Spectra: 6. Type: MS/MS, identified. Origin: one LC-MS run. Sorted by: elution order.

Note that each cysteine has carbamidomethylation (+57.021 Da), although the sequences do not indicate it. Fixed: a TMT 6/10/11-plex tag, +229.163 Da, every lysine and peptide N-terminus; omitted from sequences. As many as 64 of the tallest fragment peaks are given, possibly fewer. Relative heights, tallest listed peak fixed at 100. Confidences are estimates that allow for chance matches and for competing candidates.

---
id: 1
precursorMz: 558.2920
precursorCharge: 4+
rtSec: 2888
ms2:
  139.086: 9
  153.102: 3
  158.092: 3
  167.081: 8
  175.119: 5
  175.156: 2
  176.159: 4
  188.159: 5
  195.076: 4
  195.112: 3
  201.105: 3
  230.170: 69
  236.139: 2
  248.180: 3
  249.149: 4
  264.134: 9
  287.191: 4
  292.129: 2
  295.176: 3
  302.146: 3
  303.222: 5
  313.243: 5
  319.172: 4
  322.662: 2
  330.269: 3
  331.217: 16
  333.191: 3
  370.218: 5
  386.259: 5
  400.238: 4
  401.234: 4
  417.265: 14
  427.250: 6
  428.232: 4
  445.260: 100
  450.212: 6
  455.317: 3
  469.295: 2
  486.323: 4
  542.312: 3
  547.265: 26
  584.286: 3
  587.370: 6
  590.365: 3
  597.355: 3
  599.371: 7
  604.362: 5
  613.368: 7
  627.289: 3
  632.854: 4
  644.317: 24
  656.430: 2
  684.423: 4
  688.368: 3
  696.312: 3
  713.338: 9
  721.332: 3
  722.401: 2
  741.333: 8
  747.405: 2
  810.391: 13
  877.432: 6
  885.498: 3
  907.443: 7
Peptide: TNPPTQKPPS(+79.97)PPMSGR (99%)
Modifications: phosphorylation on S10
Error: +0.3 ppm
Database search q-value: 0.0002
Residues the ladder does not order: P4-K7, P8-S10, S14-G15
Interpreted peaks: y(1) (175.119); y(3) (319.172); y(4) (450.212); y(5) (547.265); y(6) (644.317); y(6)²⁺ (322.662); b(1) (331.217); b(2) (445.260); b(3) (542.312); b(7)²⁺ (613.368); y(1)-NH3 (158.092); y(3)-NH3 (302.146); y(6)-NH3 (627.289); y(7)-H3PO4 (713.338); y(8)-H3PO4 (810.391); y(9)-H3PO4 (907.443); y(10)-H3PO4²⁺ (632.854); y(12)-H3PO4²⁺ (747.405); b(2)-H2O (427.250); b(2)-NH3 (428.232); b(5)-H2O (722.401); b(7)-H2O²⁺ (604.362); a(1) (303.222); a(2) (417.265); PP internal (195.112); KP internal (455.317); QK internal (486.323); TQK internal (587.370); PTQK internal (684.423); cleaved tag (230.170)

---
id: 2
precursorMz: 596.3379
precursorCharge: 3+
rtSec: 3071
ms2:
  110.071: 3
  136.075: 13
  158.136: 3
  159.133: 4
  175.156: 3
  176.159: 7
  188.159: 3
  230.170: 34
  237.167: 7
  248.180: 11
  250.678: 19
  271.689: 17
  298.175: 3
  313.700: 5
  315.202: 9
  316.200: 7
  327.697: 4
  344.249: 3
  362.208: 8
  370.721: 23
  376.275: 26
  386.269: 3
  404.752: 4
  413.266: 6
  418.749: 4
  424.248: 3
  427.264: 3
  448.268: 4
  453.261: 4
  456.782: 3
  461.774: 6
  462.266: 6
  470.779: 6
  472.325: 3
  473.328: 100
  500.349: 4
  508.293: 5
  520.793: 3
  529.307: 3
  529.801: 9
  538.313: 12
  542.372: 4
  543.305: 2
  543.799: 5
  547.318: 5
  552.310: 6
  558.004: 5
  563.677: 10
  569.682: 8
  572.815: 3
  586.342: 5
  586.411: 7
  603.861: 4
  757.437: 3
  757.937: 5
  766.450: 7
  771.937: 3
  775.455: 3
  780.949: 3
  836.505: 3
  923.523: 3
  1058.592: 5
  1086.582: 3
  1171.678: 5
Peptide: RRES(+79.97)LSYIPK (99%)
Modifications: phosphorylation on S4
Error: +0.6 ppm
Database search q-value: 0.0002
Residues the ladder does not order: E3-L5, S6-Y7
Interpreted peaks: y(1) (376.275); y(2) (473.328); y(2)²⁺ (237.167); y(3) (586.411); y(5) (836.505); b(1) (386.269); b(2) (542.372); b(2)²⁺ (271.689); b(3)-NH3²⁺ (327.697); b(4)-H3PO4²⁺ (370.721); b(5)-H3PO4²⁺ (427.264); b(6)-H3PO4²⁺ (470.779); b(7)-H3PO4²⁺ (552.310); precursor-H3PO4³⁺ (563.677); immonium Y (136.075); cleaved tag (230.170)

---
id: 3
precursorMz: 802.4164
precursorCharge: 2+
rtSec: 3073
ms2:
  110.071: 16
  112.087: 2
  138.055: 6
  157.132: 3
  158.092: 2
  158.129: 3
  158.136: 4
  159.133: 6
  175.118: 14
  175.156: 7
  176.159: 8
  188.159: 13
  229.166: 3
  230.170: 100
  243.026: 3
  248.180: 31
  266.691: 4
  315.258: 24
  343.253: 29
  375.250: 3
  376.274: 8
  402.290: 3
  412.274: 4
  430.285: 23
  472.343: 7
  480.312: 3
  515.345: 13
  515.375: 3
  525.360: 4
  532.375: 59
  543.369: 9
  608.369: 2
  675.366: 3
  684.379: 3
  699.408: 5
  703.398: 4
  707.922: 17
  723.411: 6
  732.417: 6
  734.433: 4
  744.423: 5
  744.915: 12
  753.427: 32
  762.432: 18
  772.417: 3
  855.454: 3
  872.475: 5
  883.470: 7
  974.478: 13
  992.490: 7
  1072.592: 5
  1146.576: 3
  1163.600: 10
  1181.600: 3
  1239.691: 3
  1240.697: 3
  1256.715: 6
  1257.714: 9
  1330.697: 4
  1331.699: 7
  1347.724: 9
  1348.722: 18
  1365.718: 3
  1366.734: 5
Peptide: ISICS(+79.97)SDKR (98%)
Modifications: phosphorylation on S5
Error: -1.5 ppm
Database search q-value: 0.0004
Residues the ladder does not order: S6-D7
Interpreted peaks: y(1) (175.118); y(2) (532.375); y(4) (734.433); b(1) (343.253); b(2) (430.285); b(3) (543.369); b(4) (703.398); y(1)-NH3 (158.092); y(2)-NH3 (515.345); y(8)-H3PO4 (1163.600); b(2)-H2O (412.274); b(3)-H2O (525.360); b(5)-H3PO4 (772.417); b(7)-H3PO4 (974.478); a(1) (315.258); a(2) (402.290); a(3) (515.375); precursor-H3PO4²⁺ (753.427); immonium R-NH3 (112.087); cleaved tag (230.170)

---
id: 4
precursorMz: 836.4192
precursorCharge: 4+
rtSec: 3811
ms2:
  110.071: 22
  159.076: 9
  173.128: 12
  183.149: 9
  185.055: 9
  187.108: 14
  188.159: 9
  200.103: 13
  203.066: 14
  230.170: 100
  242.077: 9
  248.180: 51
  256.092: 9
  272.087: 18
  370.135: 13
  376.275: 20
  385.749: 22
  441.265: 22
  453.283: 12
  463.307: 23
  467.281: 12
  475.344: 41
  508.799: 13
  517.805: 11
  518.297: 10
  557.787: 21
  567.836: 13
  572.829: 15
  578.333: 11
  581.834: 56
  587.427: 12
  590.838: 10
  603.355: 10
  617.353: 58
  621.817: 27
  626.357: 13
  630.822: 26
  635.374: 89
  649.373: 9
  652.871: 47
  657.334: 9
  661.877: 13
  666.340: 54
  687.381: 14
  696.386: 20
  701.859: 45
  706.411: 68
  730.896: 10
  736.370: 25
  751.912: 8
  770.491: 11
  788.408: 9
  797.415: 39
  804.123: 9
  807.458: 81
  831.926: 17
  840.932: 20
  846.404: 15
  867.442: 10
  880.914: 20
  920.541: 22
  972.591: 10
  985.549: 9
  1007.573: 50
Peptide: KGGS(+79.97)YTQAASSDSAQGSDVSLTACKV (98%)
Modifications: phosphorylation on S4
Error: +1.7 ppm
Residues the ladder does not order: G2-Q7, S10-D12, S13-V19, K25-V26
Interpreted peaks: y(2) (475.344); y(3) (635.374); y(4) (706.411); y(5) (807.458); y(6) (920.541); y(7) (1007.573); b(1) (587.427); b(7)²⁺ (630.822); b(8)²⁺ (666.340); b(9)²⁺ (701.859); b(12)²⁺ (846.404); b(4)-H3PO4 (770.491); b(4)-H3PO4²⁺ (385.749); b(5)-H3PO4²⁺ (467.281); b(6)-H3PO4²⁺ (517.805); b(6)-H2O²⁺ (557.787); b(7)-H3PO4²⁺ (581.834); b(7)-H2O²⁺ (621.817); b(8)-H3PO4²⁺ (617.353); b(8)-H2O²⁺ (657.334); b(9)-H3PO4²⁺ (652.871); b(10)-H3PO4²⁺ (696.386); b(10)-H2O²⁺ (736.370); b(12)-H3PO4²⁺ (797.415); b(13)-H3PO4²⁺ (840.932); b(13)-H2O²⁺ (880.914); AS internal (159.076); SD-H2O internal (185.055); VS internal (187.108); QA internal (200.103); SD internal (203.066); CK internal (518.297); cleaved tag (230.170)

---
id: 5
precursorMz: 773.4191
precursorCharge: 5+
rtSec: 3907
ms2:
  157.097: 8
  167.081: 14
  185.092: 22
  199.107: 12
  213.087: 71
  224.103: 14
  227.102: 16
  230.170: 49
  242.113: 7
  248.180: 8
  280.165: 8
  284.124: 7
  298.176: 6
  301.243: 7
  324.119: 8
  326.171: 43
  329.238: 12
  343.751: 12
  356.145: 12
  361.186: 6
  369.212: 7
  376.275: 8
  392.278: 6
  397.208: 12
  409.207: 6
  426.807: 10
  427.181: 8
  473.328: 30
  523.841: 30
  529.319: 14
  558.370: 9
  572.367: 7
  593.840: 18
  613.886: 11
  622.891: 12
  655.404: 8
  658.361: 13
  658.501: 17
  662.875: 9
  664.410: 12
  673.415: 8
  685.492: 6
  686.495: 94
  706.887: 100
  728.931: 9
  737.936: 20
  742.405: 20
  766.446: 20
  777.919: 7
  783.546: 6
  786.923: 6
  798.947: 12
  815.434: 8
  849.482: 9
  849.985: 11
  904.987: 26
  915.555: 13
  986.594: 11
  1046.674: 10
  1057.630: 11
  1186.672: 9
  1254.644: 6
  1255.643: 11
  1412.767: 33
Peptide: VKPPPS(+79.97)PTTEGPSLQPDLAPEEAAGTQRPK (99%)
Modifications: phosphorylation on S6
Error: +2.7 ppm
Residues the ladder does not order: P4-E10, P12-Q15, P16-D17, G25-R28
Interpreted peaks: y(1) (376.275); y(2) (473.328); y(6) (915.555); y(7) (986.594); y(8) (1057.630); y(8)²⁺ (529.319); y(9) (1186.672); y(9)²⁺ (593.840); y(10)²⁺ (658.361); y(11) (1412.767); y(11)²⁺ (706.887); y(12)²⁺ (742.405); y(13)²⁺ (798.947); y(15)²⁺ (904.987); b(1) (329.238); b(2) (686.495); b(2)²⁺ (343.751); b(3) (783.546); b(3)²⁺ (392.278); b(10)²⁺ (786.923); b(11)²⁺ (815.434); b(6)-H3PO4 (1046.674); b(6)-H3PO4²⁺ (523.841); b(7)-H3PO4²⁺ (572.367); b(8)-H3PO4²⁺ (622.891); b(8)-H2O²⁺ (662.875); b(9)-H3PO4²⁺ (673.415); b(10)-H3PO4²⁺ (737.936); b(10)-H2O²⁺ (777.919); b(11)-H3PO4²⁺ (766.446); a(1) (301.243); a(2) (658.501); PS-CO internal (157.097); PS-H2O internal (167.081); PS internal (185.092); PT internal (199.107); PD internal (213.087); GPS-H2O internal (224.103); PE internal (227.102); GPS internal (242.113); PSL-H2O internal (280.165); EGP internal (284.124); PSL internal (298.176); PDL internal (326.171); PEE internal (356.145); PDLA internal (397.208); APEE internal (427.181); cleaved tag (230.170)

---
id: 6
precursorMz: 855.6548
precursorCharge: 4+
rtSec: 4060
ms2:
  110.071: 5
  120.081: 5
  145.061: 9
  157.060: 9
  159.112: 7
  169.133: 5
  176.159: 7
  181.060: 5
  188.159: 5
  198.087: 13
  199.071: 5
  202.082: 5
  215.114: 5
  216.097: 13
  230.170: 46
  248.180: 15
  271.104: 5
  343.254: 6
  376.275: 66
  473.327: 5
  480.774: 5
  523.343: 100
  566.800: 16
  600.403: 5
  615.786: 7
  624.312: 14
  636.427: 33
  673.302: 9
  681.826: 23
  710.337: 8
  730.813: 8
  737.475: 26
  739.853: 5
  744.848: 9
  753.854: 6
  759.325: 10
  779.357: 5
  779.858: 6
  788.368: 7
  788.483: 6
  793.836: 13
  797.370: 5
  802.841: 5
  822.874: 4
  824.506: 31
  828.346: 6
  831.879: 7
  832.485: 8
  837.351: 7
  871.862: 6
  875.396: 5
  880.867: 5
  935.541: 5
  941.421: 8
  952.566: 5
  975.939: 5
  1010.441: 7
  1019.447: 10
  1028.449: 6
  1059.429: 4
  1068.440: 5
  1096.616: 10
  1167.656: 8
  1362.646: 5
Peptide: LTRYS(+79.97)QGDDDGSSSSGGSSVAGSQSTLFK (90%); or LT(+79.97)RYSQGDDDGSSSSGGSSVAGSQSTLFK (10%)
Too few site-determining ions to place the modification firmly.
Modifications: phosphorylation on S5
Error: -0.9 ppm
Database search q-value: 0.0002
Residues the ladder does not order: T2-R3, Y4-D8, S13-V20, G22-S23
Interpreted peaks (first sequence): y(1) (376.275); y(2) (523.343); y(3) (636.427); y(4) (737.475); y(5) (824.506); y(6) (952.566); y(8) (1096.616); y(9) (1167.656); b(1) (343.254); b(3) (600.403); b(8)²⁺ (615.786); b(9)²⁺ (673.302); b(10)²⁺ (730.813); b(11)²⁺ (759.325); b(12)²⁺ (802.841); y(6)-NH3 (935.541); b(5)-H3PO4 (832.485); b(6)-H3PO4²⁺ (480.774); b(8)-H3PO4²⁺ (566.800); b(9)-H3PO4²⁺ (624.312); b(10)-H3PO4 (1362.646); b(10)-H3PO4²⁺ (681.826); b(11)-H3PO4²⁺ (710.337); b(12)-H3PO4²⁺ (753.854); b(12)-H2O²⁺ (793.836); b(13)-H3PO4²⁺ (797.370); b(13)-H2O²⁺ (837.351); b(14)-H2O²⁺ (880.867); b(17)-H3PO4²⁺ (941.421); b(19)-H3PO4²⁺ (1028.449); b(19)-H2O²⁺ (1068.440); GS internal (145.061); SQ-H2O internal (198.087); SGG internal (202.082); SQ internal (216.097); immonium F (120.081); cleaved tag (230.170)

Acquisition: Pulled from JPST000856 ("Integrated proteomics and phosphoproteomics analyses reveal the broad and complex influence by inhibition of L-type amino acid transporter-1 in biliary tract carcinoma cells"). Species sampled: Homo sapiens. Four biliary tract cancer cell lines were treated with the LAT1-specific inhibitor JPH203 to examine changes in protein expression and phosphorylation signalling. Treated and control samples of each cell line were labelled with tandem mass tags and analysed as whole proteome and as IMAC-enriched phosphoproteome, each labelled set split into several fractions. Recorded for this sample: strain: KKU-213; material: biliary tract cancer cells; extract: IMAC phosphopeptide enrichment. The sample was digested using trypsin. Recorded on Q Exactive.